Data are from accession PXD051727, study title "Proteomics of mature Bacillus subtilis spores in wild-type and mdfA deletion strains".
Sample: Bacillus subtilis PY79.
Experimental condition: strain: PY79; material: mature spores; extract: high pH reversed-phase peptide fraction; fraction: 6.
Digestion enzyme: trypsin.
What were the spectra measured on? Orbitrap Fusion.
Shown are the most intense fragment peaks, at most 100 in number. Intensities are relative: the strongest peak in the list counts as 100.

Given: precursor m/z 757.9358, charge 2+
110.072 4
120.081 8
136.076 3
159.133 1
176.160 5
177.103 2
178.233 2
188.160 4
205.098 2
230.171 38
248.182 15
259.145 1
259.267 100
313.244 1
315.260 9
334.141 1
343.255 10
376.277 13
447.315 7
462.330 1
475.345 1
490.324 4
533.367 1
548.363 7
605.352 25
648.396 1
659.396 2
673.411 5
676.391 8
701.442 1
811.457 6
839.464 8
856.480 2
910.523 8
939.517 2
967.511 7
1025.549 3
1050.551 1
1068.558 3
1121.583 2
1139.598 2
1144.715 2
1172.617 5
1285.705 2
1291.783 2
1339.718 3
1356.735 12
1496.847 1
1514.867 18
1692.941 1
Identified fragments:
120.081 → imm F
136.076 → imm Y
230.171 → cleaved tag
315.260 → a1
334.141 → FDA internal
343.255 → b1
376.277 → y1
447.315 → y2
462.330 → a2
490.324 → b2
548.363 → y3
605.352 → b3
648.396 → a4
659.396 → y4-NH3
676.391 → b4
910.523 → y6
939.517 → a6
967.511 → b6
1025.549 → y7
1050.551 → b7-H2O
1068.558 → b7
1121.583 → b8-H2O
1139.598 → b8
1172.617 → y8
1514.867 → precursor
First choice: [TMT6plex]-LFDAYQTAK[TMT6plex]
Confidence: secure
Calculated monoisotopic mass: 1513.8546 Da
Precursor error: +1.6 ppm
Protein match: Glycine--tRNA ligase beta subunit (glyS, P54381)
Position in protein: 602-610
Species: Bacillus subtilis
Observed mass: 1513.857 Da